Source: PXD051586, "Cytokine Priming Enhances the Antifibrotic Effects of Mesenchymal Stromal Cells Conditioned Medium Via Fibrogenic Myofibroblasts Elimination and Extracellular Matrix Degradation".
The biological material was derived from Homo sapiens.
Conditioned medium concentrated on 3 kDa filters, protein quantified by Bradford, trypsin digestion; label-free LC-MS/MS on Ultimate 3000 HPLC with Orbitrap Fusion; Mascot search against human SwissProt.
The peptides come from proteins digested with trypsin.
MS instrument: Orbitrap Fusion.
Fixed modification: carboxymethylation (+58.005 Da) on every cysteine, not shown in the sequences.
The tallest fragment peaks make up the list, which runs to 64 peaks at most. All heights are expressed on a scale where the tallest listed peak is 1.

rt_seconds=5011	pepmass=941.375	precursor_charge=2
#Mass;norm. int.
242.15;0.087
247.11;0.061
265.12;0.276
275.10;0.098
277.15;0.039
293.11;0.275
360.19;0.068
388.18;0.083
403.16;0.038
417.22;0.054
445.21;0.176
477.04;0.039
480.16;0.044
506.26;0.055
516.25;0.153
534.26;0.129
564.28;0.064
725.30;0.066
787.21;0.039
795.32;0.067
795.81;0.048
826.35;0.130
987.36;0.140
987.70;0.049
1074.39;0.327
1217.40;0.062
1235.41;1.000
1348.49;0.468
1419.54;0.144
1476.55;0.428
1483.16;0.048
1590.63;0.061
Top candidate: EYLGAICSCTCFGGQR, 99%
Formula: C77H116N20O29S3
Share of listed intensity explained: 92%
Bonds covered: 12 of 15
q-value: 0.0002
Fragment assignments:
m/z 242.15: int LGA
m/z 265.12: a2
m/z 275.10: b2-H2O
m/z 277.15: int YL
m/z 293.11: b2
m/z 360.19: y3
m/z 388.18: b3-H2O
m/z 403.16: int GAIC
m/z 417.22: y4
m/z 445.21: b4-H2O
m/z 506.26: a5
m/z 516.25: b5-H2O
m/z 534.26: b5
m/z 564.28: y5
m/z 725.30: y6
m/z 795.32: y14²⁺
m/z 826.35: y7
m/z 987.36: y8
m/z 1074.39: y9
m/z 1217.40: y10-H2O
m/z 1235.41: y10
m/z 1348.49: y11
m/z 1419.54: y12
m/z 1476.55: y13